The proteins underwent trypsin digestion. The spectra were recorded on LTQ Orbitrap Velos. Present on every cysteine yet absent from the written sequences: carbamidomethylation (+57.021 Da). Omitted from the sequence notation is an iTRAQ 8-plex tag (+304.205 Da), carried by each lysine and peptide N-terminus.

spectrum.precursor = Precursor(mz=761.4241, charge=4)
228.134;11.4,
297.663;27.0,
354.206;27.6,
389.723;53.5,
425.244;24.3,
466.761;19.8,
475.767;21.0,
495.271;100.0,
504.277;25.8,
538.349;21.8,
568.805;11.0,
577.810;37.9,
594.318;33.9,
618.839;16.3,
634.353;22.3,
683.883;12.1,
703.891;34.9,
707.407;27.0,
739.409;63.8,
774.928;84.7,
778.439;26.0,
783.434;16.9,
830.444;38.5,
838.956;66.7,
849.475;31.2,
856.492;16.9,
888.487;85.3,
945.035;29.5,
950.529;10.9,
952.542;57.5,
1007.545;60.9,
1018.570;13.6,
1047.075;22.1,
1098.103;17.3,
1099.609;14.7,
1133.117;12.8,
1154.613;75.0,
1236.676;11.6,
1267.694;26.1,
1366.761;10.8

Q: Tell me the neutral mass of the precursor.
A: It comes to 3041.667 Da, via (m/z − 1.00728) × 4.

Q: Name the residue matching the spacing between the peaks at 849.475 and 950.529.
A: It works out to 101.054, which fits threonine (T) (residue mass 101.048).

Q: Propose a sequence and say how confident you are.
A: AAM(ox)LAATGFIVQAAGIHFPGM(ox)LSK (prob. 99%)

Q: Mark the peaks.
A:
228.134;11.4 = int. VQ,
297.663;27.0 = unknown,
354.206;27.6 = unknown,
389.723;53.5 = unknown,
425.244;24.3 = unknown,
466.761;19.8 = unknown,
475.767;21.0 = unknown,
495.271;100.0 = int. IHFP,
504.277;25.8 = unknown,
538.349;21.8 = y2,
568.805;11.0 = unknown,
577.810;37.9 = unknown,
594.318;33.9 = b3,
618.839;16.3 = y8++,
634.353;22.3 = unknown,
683.883;12.1 = unknown,
703.891;34.9 = y10++,
707.407;27.0 = b4,
739.409;63.8 = y11++,
774.928;84.7 = y12++,
778.439;26.0 = b5,
783.434;16.9 = unknown,
830.444;38.5 = y13-NH3++,
838.956;66.7 = y13++,
849.475;31.2 = b6,
856.492;16.9 = y14-CH4SO++,
888.487;85.3 = y14++,
945.035;29.5 = y15++,
950.529;10.9 = b7,
952.542;57.5 = y6,
1007.545;60.9 = b8,
1018.570;13.6 = y16++,
1047.075;22.1 = y17++,
1098.103;17.3 = unknown,
1099.609;14.7 = y7,
1133.117;12.8 = y19++,
1154.613;75.0 = b9,
1236.676;11.6 = y8,
1267.694;26.1 = b10,
1366.761;10.8 = b11

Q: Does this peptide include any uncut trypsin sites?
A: The peptide contains none.